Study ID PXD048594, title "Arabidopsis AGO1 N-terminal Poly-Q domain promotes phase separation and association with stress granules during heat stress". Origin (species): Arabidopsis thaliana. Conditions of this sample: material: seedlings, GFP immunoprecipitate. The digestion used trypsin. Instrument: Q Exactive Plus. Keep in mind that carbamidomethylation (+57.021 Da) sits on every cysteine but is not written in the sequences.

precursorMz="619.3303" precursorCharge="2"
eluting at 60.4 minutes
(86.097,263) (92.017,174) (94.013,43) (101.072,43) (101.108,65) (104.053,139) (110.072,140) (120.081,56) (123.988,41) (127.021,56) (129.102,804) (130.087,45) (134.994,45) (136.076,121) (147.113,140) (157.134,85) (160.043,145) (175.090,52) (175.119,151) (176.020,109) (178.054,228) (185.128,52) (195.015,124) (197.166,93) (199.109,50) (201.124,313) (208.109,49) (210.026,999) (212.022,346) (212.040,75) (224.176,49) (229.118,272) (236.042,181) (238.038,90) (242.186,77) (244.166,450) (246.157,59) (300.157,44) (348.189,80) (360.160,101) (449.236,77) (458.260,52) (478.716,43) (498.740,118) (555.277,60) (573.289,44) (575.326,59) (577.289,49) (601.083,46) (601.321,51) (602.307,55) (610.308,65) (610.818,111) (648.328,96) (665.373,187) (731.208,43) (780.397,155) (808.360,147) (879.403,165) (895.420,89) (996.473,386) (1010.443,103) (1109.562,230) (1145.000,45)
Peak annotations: Imm-L/I (86.097), Imm-Q (101.072), a1 (101.108), Imm-Y (136.076), y1 (175.119), b2-H2O (224.176), b2 (242.186), y2 (246.157), b6-NH3^2 (360.160), b4 (458.260), y8^2 (498.740), y9^2 (555.277), b5 (573.289), parent-NH3^2 (610.818), y5 (665.373), y6 (780.397), y7 (895.420), y8 (996.473), y9 (1109.562)
Leading candidate: KLTDDYKQAR (99%)
Molecular formula: C53H88N16O18; Theoretical neutral mass: 1236.6463 Da; Neutral mass: 1236.646 Da